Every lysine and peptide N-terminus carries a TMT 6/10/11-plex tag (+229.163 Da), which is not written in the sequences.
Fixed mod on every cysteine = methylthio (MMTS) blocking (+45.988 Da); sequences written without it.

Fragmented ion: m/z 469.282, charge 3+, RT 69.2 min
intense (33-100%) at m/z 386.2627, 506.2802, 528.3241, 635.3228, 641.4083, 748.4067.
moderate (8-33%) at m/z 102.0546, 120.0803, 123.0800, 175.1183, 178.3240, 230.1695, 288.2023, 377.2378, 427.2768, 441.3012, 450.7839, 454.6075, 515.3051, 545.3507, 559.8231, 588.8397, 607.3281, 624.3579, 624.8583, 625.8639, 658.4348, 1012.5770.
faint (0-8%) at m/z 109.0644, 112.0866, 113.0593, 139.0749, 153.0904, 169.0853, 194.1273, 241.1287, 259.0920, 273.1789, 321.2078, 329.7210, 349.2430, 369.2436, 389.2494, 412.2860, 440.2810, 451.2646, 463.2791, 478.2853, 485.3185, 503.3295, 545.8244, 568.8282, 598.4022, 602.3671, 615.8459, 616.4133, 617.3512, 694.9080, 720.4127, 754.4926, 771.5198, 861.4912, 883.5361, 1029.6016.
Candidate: FEEILTRLR
Posterior probability: 99%
Calculated mass: 1404.8292 Da
Explained intensity: 70%
Source protein: Creatine kinase M-type (Ckm, P07310)
Location: 308-316
Organism: Mus musculus
Neutral mass: 1404.824 Da
Peak assignments:
102.05	immonium E
112.09	immonium R-NH3
120.08	immonium F
175.12	y1
230.17	cleaved tag
259.09	int EE
273.18	y4++
288.20	y2
321.21	y5-NH3++
329.72	y5++
349.24	a1
377.24	b1
386.26	y6++
427.28	y3-NH3
450.78	y7++
463.28	precursor-H2O+++
478.29	a2
506.28	b2
515.31	y8++
528.32	y4-NH3
545.35	y4
559.82	b7++
607.33	a3
635.32	b3
641.41	y5-NH3
658.43	y5
720.41	a4
748.41	b4
754.49	y6-NH3
771.52	y6
861.49	b5
883.54	y7-NH3
1012.58	y8-NH3
1029.60	y8

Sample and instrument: Species: Mus musculus. Sample conditions: strain: C57BL/6J; material: quadriceps muscle; extract: TiO2 phosphopeptide enrichment (acetyl-lysine flow-through); sex: female; mixed groups: young, aged, aged + Corylin, pooled reference. Protease used: trypsin. The instrument used was Orbitrap Fusion Lumos.